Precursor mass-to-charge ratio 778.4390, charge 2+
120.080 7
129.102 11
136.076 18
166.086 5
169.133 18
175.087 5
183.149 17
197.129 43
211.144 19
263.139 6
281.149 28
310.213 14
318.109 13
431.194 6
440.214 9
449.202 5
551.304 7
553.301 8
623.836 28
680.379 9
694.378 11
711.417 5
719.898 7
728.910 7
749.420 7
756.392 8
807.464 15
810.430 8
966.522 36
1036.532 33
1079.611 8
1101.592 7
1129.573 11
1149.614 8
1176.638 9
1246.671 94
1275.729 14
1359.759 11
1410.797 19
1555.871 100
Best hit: VPLPINDLKEGVYV
Assignment confidence: almost certain
Modified residues: none
Calculated mass: 1554.8657 Da
Explained intensity: 76%
Backbone bonds with an ion: 9 of 13
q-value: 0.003
Source protein: Epsilon-sarcoglycan (SGCE, O43556)
Protein's organism: Homo sapiens
Observed mass: 1554.863 Da
Assigned peaks:
120.080 7 n/a
129.102 11 n/a
136.076 18 imm Y
166.086 5 n/a
169.133 18 a2
175.087 5 n/a
183.149 17 internal PL-CO
197.129 43 b2
211.144 19 internal PL
263.139 6 y2-H2O
281.149 28 y2
310.213 14 b3
318.109 13 n/a
431.194 6 n/a
440.214 9 internal PIND
449.202 5 internal EGVY
551.304 7 n/a
553.301 8 internal PINDL
623.836 28 y11++
680.379 9 y12++
694.378 11 y6
711.417 5 n/a
719.898 7 b13++
728.910 7 y13++
749.420 7 b7
756.392 8 n/a
807.464 15 y7
810.430 8 n/a
966.522 36 n/a
1036.532 33 y9
1079.611 8 n/a
1101.592 7 n/a
1129.573 11 n/a
1149.614 8 y10
1176.638 9 n/a
1246.671 94 y11
1275.729 14 b12
1359.759 11 y12
1410.797 19 n/a
1555.871 100 parent

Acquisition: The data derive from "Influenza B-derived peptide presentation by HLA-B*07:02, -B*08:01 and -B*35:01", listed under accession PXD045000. Organism: Homo sapiens. Experimental condition: strain: C1R.B*07:02; material: B-lymphoblastoid cells; genotype: transfected with HLA-B*07:02; treatment: uninfected; extract: HLA class I peptides immunopurified with W6/32 antibody; fraction: pool 8. The peptides were measured without protease digestion. The measurements were made on Q Exactive.